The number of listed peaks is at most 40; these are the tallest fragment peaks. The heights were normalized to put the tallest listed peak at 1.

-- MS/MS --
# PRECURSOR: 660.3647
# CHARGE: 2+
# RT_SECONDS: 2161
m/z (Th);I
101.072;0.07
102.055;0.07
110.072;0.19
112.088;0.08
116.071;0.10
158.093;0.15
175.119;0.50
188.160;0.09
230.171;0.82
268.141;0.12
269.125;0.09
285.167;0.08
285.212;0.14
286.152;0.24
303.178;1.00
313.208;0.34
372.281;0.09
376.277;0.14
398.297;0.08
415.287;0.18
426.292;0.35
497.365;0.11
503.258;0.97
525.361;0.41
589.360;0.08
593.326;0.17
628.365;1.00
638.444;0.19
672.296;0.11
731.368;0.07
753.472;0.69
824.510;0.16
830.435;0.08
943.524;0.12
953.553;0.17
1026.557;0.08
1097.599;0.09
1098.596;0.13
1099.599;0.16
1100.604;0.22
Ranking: {"(+229.16)-M(+15.99)LVLDAEQR": "firm, 99%"}
Modified residues: a TMT 6/10/11-plex tag on the N-terminus and oxidation on M1
Bonds covered: 6 of 8
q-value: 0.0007
Observed mass: 1318.715 Da
Stretches of unproven order: L4-D5, A6-E7
Labelled peaks: {"imm Q": 101.072, "imm E": 102.055, "imm R-NH3": 112.088, "y1-NH3": 158.093, "y1": 175.119, "cleaved tag": 230.171, "y2-H2O": 285.167, "y2-NH3": 286.152, "y2": 303.178, "b2-CH4SO": 426.292, "y4": 503.258, "b3-CH4SO": 525.361, "b3": 589.360, "precursor-CH4SO++": 628.365, "b4-CH4SO": 638.444, "y6": 731.368, "b5-CH4SO": 753.472, "b6-CH4SO": 824.510, "y7": 830.435, "y8": 943.524, "b7-CH4SO": 953.553}

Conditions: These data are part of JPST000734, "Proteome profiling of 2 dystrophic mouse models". The sample under study is from Mus musculus. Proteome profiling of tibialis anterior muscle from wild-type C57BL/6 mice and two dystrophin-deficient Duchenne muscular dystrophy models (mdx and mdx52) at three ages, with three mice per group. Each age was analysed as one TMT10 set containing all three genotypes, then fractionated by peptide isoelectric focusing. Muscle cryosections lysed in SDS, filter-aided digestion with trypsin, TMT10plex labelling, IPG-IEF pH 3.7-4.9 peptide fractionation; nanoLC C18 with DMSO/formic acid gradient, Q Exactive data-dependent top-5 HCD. Conditions of this sample: strain: C57BL/6 background; material: tibialis anterior muscle; health: mixed: healthy and Duchenne muscular dystrophy models; time: 80 weeks of age; multiplexed genotypes: wild type, mdx, mdx52 (3 mice each); fraction: IEF fraction 39. Protease: trypsin. The fragmentation method was HCD, and the measurements were made on Q Exactive.